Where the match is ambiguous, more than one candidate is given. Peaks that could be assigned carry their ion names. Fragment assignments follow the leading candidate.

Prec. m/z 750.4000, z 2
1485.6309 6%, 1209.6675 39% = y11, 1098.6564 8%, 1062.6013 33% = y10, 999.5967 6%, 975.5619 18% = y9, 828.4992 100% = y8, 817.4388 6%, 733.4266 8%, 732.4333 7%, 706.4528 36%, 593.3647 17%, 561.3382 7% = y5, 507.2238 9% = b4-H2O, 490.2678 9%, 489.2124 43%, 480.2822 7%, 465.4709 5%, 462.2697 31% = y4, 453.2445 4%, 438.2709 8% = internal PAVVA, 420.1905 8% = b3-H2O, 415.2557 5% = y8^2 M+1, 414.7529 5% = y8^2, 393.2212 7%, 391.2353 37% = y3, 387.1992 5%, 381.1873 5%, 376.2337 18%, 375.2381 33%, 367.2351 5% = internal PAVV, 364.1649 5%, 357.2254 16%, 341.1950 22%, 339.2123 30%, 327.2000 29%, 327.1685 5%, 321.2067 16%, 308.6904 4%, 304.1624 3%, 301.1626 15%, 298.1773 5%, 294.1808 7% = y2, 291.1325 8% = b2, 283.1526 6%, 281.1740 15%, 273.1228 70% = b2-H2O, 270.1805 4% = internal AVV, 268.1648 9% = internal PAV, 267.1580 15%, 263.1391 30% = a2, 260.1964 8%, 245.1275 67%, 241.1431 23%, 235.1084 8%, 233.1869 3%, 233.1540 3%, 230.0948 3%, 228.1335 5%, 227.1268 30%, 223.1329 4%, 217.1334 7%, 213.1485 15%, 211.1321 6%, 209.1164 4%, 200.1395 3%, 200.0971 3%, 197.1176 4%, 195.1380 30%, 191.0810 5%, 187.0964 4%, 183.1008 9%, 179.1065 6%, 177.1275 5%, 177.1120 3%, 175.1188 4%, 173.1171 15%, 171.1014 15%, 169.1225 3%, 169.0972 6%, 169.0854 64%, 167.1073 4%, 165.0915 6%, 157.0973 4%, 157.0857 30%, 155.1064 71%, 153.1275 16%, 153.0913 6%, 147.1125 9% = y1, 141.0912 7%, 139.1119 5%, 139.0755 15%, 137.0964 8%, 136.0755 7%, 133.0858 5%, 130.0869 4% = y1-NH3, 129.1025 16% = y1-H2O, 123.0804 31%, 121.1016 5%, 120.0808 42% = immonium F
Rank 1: [Acetyl]-TFFSFPAVVAPFK - 99%
Modifications: acetylation on the N-terminus
Molecular formula: C77H106N14O17
Precursor error: -0.4 ppm
Taxon: Homo sapiens
Stretches of unproven order: T1-F2, P6-V8

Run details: organism=Homo sapiens. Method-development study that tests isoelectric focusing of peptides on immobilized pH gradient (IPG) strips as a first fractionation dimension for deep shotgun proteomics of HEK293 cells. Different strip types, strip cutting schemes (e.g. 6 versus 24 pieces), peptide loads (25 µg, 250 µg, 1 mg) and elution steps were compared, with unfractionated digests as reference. The sample: run type: fraction series; strain: HEK293; material: cells; fraction: 18. Protein digestion was performed with trypsin. MS/MS fragmentation: HCD.